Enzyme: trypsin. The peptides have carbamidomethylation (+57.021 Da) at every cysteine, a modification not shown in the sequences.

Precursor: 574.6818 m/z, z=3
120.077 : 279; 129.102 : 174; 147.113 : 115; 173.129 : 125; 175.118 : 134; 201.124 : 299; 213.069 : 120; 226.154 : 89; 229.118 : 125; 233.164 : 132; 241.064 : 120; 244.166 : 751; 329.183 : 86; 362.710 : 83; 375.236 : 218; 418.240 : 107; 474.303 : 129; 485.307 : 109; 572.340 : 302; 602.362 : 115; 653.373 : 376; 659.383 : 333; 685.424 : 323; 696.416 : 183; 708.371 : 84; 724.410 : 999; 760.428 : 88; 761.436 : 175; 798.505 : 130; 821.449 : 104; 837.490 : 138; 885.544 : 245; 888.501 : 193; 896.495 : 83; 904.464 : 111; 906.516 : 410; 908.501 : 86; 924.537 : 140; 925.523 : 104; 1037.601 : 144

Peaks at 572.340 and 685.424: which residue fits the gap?
The gap is 113.084, which matches leucine or isoleucine (L/I), residue mass 113.084.

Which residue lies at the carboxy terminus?
Lysine (K).

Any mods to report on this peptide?
No modifications to list.

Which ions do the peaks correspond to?
- 147.113: y1 +K
- 244.166: y2 +P
- 485.307: y5 +AGI
- 572.340: y6 +S
- 685.424: y7 +I
- 798.505: y8 +L
- 885.544: y9 +S
- 653.373: b7
- 724.410: b8 +A
- 362.710: b8 2+
- 837.490: b9 +I
- 924.537: b10 +S
- 1037.601: b11 +L
- 129.102: y1-H2O
- 226.154: y2-H2O
- 906.516: b10-H2O
- 696.416: a8
- 173.129: int IS-CO
- 201.124: int IS
- 329.183: int ISAG

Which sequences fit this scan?
SVRPAAAAISLISAGIPK
Assignment confidence: 99%
Also possible: none found

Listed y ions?
y1, y2, y5, y6, y7, y8 and y9.

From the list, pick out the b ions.
b7, b8, b9, b10 and b11.